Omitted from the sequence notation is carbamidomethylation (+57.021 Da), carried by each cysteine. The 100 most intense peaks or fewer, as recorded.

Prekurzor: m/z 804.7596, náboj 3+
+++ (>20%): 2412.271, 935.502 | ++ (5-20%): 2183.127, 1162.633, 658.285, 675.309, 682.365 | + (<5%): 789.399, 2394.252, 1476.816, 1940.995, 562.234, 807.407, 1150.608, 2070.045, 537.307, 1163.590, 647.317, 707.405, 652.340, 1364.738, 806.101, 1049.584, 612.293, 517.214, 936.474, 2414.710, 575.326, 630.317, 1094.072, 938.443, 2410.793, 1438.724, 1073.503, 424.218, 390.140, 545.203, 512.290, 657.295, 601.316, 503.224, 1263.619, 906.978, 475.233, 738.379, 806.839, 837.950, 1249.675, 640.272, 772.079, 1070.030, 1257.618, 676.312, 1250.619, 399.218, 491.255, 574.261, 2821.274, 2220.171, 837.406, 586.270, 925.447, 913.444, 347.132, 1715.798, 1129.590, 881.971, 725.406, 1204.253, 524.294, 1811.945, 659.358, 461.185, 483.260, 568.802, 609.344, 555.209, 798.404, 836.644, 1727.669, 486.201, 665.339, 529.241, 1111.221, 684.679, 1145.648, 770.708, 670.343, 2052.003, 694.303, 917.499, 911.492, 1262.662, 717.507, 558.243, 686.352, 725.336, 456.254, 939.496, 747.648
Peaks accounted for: b5+ = 601.316, y5+ = 652.340, b12++ = 682.365, b6+ = 738.379, y6+ = 789.399, y14++ = 837.950, y7+ = 936.474, b18++ = 1070.030, b10+ = 1150.608, y9+ = 1163.590, b11+ = 1249.675, y10+ = 1262.662, b13+ = 1476.816, y15+ = 1811.945, y16+ = 1940.995, y17-H2O+ = 2052.003, y17+ = 2070.045, y18+ = 2183.127, b19-H2O+ = 2220.171, prec+ = 2412.271
Matches:
- TKLEEHLEGIVNIFHQYSVR (99%)
Formula: C109H170N30O32 | Backbone bonds with an ion: 12 of 19 | Protein match: Protein S100-A12 (S100A12, P80511) | Species: Homo sapiens | Observed mass: 2411.257 Da

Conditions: Sample organism: Homo sapiens. Protein digestion was performed with trypsin. The instrument was maXis.